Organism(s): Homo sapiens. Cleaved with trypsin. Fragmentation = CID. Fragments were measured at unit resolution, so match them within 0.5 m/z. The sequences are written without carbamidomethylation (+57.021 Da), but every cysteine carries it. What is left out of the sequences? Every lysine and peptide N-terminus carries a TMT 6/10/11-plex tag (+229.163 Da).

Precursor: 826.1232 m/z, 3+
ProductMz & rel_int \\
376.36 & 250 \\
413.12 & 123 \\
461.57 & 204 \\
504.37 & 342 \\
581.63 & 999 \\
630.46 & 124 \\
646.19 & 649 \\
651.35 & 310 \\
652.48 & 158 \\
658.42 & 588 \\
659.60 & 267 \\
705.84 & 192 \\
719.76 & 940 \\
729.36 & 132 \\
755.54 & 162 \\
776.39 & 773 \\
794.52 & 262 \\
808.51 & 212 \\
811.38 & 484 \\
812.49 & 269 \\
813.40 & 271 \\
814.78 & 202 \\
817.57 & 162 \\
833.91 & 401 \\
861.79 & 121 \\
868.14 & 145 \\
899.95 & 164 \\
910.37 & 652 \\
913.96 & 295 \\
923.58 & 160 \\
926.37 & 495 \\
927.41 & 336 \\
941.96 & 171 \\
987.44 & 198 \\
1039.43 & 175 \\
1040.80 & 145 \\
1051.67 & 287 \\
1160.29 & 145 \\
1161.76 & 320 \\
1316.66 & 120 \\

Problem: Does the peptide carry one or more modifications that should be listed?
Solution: No modification to report.

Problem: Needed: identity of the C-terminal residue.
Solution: Residue: lysine (K).

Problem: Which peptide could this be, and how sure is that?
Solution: AKPPPPDEFLDCFQK
Probability correct: 99%

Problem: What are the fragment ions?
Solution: y1 at 376.36 | y2 at 504.37 | b7++ at 581.63 | a2 at 630.46 | b8++ at 646.19 | y3 at 651.35 | y3 iso1 at 652.48 | b2 or y8++ at 658.42 | b9++ at 719.76 | b3 at 755.54 | b10++ at 776.39 | y4-NH3 at 794.52 | y4 at 811.38 | y4 iso1 at 812.49 | y11++ at 813.40 | b11++ at 833.91 | y12++ at 861.79 | y13++ at 910.37 | b12++ at 913.96 | y5 at 926.37 | y5 iso1 at 927.41 | b13++ at 987.44 | y6 at 1039.43 | b7 at 1161.76

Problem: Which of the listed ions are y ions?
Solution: y1, y2, y3, y4, y5, y6, y11, y12 and y13.

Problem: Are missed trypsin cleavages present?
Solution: No.

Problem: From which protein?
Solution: Epidermal growth factor receptor kinase substrate 8 (EPS8, Q12929), residues 320 to 334.

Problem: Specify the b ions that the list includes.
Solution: b3, b7, b8, b9, b10, b11, b12 and b13.